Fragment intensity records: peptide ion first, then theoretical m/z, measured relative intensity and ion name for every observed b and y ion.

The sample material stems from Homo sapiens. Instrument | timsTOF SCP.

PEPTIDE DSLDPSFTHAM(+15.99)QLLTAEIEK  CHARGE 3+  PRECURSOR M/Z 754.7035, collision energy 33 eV
'316.150' '572' "b3+";
'431.177' '634' "b4+";
'596.318' '400' "y10++";
'690.367' '730' "y6+";
'700.366' '413' "y12++";
'803.451' '455' "y7+";
'824.424' '648' "y14++";
'916.467' '999' "y16++";
'973.980' '489' "y17++"

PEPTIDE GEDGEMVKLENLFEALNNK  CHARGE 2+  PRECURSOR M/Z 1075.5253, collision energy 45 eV
'261.156' '745' "y2+";
'359.120' '999' "b4+";
'375.199' '605' "y3+";
'488.162' '727' "b5+";
'488.283' '885' "y4+";
'718.271' '543' "b7+";
'959.450' '88' "b9+";
'1062.558' '579' "y9+"

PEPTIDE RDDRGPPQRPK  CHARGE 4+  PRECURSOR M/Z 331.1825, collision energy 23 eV
'244.166' '252' "y2+";
'272.135' '839' "b2+";
'300.646' '664' "b5++";
'349.172' '261' "b6++";
'387.162' '587' "b3+";
'400.267' '394' "y3+";
'461.728' '270' "b8++";
'525.794' '290' "y9++";
'528.325' '999' "y4+";
'583.307' '252' "y10++";
'600.285' '258' "b5+";
'625.378' '699' "y5+";
'697.338' '208' "b6+";
'779.452' '231' "y7+"

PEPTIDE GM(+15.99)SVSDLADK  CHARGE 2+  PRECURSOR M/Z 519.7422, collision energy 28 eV
'292.096' '471' "b3+";
'333.177' '999' "y3+";
'391.165' '788' "b4+";
'446.261' '338' "y4+";
'561.288' '464' "y5+";
'648.320' '830' "y6+";
'747.388' '570' "y7+";
'834.420' '556' "y8+"